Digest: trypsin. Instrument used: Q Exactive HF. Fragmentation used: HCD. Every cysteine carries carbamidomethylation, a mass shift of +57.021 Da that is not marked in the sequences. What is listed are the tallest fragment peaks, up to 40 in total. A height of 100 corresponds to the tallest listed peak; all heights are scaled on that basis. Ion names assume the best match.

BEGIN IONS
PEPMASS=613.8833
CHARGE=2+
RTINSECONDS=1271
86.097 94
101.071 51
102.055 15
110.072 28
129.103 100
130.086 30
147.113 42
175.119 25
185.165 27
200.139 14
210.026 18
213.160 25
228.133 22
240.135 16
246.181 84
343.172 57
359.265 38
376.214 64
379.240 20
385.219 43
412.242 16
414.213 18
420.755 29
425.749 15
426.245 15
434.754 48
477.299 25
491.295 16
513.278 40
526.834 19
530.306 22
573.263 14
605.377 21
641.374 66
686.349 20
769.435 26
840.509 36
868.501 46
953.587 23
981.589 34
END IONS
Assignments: imm(L/I) 86.097, imm(Q) 101.071, y1-H2O 129.103, y1-NH3 130.086, y1 147.113, int(VL-CO) 185.165, int(QV-CO) 200.139, int(VL) 213.160, int(QV) 228.133, y2 246.181, b3 343.172, y3 359.265, b7-H2O++ 376.214, b7++ 385.219, b4 414.213, b8-H2O++ 425.749, b8-NH3++ 426.245, b8++ 434.754, b9++ 491.295, b5 513.278, y10-H2O++ 526.834, prec-NH3++ 605.377, b6 641.374, b7 769.435, a8 840.509, b8 868.501, a9 953.587, b9 981.589
Leading candidate: RADAVKQVLVK [0.99]
Mods: none; Chemical formula: C54H99N17O15; Calculated monoisotopic mass: 1225.7507 Da; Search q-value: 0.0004; Neutral mass: 1225.752 Da